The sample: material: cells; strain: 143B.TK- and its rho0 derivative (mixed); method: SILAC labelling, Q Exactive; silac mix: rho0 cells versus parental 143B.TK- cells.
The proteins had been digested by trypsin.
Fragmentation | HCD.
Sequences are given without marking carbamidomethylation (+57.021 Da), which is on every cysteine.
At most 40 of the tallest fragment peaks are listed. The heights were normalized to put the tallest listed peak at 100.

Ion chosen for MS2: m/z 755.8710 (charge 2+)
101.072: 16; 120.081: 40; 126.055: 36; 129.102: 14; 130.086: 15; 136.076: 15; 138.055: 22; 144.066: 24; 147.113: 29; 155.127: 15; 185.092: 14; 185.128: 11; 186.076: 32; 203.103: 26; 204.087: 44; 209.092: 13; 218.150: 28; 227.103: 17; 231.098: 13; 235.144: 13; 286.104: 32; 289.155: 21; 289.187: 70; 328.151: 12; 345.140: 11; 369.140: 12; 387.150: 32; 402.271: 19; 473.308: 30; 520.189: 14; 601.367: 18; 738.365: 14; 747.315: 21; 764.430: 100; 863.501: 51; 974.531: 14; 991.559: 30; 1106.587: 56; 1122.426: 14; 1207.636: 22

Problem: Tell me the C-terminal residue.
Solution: Lysine (K).

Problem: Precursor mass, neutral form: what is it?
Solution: The expression (m/z − 1.00728) × 2 evaluates to 1509.727 Da.

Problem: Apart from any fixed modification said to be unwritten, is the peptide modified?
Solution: Yes, it bears deamidation on N1.

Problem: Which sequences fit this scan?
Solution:
1) N(deam)STTDQVYQAIAAK	99%

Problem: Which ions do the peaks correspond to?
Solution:
imm(Q)	101.072
y1-H2O	129.102
y1-NH3	130.086
imm(Y)	136.076
y1	147.113
internal-TT-H2O	185.092
internal-AI	185.128
internal-TT	203.103
y2	218.150
b3-H2O	286.104
y3	289.187
internal-TDQ	345.140
b4-H2O	387.150
y4	402.271
y5	473.308
b5	520.189
y6	601.367
b7	747.315
y7	764.430
y8	863.501
y9-NH3	974.531
y9	991.559
y10	1106.587
y11	1207.636

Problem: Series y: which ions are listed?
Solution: y1, y2, y3, y4, y5, y6, y7, y8, y9, y10 and y11.

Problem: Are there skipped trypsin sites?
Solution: Missed cleavages: none.

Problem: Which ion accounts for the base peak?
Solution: The m/z 764.430 peak is y7, meaning the last 7 residues (YQAIAAK), charge 1+.

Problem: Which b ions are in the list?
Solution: b5 and b7.